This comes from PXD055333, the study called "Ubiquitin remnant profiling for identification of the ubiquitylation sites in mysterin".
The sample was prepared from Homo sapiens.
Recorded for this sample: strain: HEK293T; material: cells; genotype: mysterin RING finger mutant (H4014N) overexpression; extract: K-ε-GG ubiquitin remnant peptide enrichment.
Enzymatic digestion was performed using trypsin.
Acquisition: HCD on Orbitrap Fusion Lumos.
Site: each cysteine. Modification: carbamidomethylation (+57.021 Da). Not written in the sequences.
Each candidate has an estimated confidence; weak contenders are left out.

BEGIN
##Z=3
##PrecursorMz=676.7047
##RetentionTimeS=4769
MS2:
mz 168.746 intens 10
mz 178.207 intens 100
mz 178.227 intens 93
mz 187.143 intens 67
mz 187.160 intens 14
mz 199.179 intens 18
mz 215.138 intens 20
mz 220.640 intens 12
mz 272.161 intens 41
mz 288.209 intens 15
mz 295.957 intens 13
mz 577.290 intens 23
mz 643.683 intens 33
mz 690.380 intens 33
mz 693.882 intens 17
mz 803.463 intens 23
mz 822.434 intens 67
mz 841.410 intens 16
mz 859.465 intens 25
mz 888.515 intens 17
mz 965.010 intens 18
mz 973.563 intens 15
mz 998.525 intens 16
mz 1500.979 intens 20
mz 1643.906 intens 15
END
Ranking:
- TIGLPEDSK[GG]AVLLLDSSR (probable, 90%)
Mods: a diglycine remnant of ubiquitin on K9
Formula: C87H150N24O31
Bond coverage: 7 of 17
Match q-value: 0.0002
Protein's organism: Homo sapiens
Neutral mass: 2027.092 Da
Stretches of unproven order: T1-I2, P5-K9, A10-V11, L14-R18
Assignments: 577.290 = y5 | 690.380 = y6 +L | 803.463 = y7 +L | 973.563 = y9 +AV | 822.434 = y14 2+ | 215.138 = b2 +TI | 272.161 = b3 +G | 187.143 = a2